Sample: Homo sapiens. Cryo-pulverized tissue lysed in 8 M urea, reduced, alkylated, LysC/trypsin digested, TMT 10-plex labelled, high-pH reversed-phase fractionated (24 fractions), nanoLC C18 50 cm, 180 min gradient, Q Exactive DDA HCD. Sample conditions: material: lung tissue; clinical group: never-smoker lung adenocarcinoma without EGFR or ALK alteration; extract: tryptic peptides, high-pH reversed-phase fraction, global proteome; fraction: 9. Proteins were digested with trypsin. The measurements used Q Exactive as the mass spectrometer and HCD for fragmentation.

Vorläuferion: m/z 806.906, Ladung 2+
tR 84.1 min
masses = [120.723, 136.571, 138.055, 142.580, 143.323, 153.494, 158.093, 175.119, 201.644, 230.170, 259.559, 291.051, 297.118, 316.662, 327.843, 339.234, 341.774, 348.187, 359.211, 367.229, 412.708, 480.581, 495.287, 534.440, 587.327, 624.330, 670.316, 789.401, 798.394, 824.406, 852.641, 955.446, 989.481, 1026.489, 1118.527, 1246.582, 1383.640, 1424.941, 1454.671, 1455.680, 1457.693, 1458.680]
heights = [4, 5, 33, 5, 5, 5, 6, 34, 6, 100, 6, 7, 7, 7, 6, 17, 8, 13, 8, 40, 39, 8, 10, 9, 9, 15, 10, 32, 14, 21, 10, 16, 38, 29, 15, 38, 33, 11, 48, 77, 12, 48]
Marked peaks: 175.119 [y1], 587.327 [y5], 789.401 [y7], 989.481 [y9], 1118.527 [y10], 1246.582 [y11], 367.229 [b1], 495.287 [b2], 624.330 [b3], 824.406 [b5], 955.446 [b6], 1026.489 [b7], 670.316 [b10++], 158.093 [y1-NH3], 339.234 [a1], 798.394 [precursor-NH3++], 230.170 [cleaved tag]
Best hit: [TMT6plex]-HQEAEMAQNAVR
Reliability: 99%
PTMs: a TMT 6/10/11-plex tag on the N-terminus | Elemental formula: C63[13C]4H110N21[15N]O22S | Theoretical neutral mass: 1611.7990 Da | Bond coverage: 8 of 11 | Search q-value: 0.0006 | Taxon: Homo sapiens | Measured neutral mass: 1611.797 Da